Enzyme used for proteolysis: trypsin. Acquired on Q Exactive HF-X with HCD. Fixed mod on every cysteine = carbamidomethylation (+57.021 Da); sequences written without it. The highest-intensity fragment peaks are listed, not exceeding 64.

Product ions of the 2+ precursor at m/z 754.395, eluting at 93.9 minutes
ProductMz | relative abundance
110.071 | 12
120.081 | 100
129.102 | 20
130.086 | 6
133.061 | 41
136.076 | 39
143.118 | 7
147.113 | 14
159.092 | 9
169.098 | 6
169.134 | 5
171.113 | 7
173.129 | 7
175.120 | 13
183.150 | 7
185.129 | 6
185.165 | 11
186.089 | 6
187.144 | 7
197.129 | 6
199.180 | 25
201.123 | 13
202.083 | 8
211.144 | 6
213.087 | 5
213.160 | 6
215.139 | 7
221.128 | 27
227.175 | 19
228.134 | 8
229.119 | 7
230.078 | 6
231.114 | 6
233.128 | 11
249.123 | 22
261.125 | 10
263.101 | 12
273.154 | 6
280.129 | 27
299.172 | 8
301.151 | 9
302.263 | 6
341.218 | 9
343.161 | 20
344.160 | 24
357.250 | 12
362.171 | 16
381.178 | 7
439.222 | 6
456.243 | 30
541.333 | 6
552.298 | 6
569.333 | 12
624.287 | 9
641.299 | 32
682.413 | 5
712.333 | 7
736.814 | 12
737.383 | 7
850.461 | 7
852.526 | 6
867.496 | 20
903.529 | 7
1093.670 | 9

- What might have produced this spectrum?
  IINDLLNAPYTFN
Conf.: confident
Alternative assignments: -

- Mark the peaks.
  - y1, 133.061
- y2, 280.129
- y3, 381.178
- y5, 641.299
- y6, 712.333
- b2, 227.175
- b3, 341.218
- b4, 456.243
- b5, 569.333
- b6, 682.413
- b8, 867.496
- y2-17, 263.101
- b4-17, 439.222
- b5-17, 552.298
- b8-17, 850.461
- a2, 199.180
- a5, 541.333
- internal AP, 169.098
- internal NA, 186.089
- internal DL-28, 201.123
- internal ND-28, 202.083
- internal TF-28, 221.128
- internal IN, 228.134
- internal DL, 229.119
- internal ND, 230.078
- internal TF-18, 231.114
- internal PY-28, 233.128
- internal TF, 249.123
- internal PY, 261.125
- internal LNA, 299.172
- internal IND, 343.161
- internal PYT-18, 344.160
- internal PYT, 362.171
- imm F, 120.081
- imm Y, 136.076

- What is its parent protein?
  Light harvesting complex protein (LHCP7, D8LJH9), residues 94 to 106.

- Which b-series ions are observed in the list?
  b2, b3, b4, b5, b6 and b8.

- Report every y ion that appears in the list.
  y1, y2, y3, y5 and y6.